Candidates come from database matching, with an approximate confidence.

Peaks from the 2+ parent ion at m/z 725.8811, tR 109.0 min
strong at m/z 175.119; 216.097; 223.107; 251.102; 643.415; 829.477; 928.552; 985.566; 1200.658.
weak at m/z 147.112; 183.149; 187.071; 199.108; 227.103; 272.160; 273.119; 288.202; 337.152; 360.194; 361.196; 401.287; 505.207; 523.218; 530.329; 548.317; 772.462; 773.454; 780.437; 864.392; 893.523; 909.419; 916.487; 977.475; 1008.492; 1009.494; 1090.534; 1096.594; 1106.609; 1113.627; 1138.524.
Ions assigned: 175.119 y1, 288.202 y2, 401.287 y3, 530.329 y4, 643.415 y5, 772.462 y6, 829.477 y7, 928.552 y8, 985.566 y9, 1113.627 y10, 1200.658 y11, 251.102 b2, 523.218 b5, 1096.594 y10-NH3, 548.317 y10-H2O++, 505.207 b5-H2O, 223.107 a2, 187.071 int GE, 216.097 int SQ, 273.119 int SQG
First choice: SYSQGVGELEILR 0.99
Mods: none
Chemical formula: C63H103N17O22
Mass error: +0.9 ppm
Matched intensity: 82%
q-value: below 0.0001
Organism: Bdellovibrio bacteriovorus
Precursor neutral mass: 1449.748 Da
Residues the ladder does not order: S1-Y2

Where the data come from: Recorded for this sample: organism: Bdellovibrio bacteriovorus; material: cells; extract: whole cell extract; method: Q Exactive, HCD, 120 min gradient. Proteins were digested with trypsin. Fragmentation: HCD.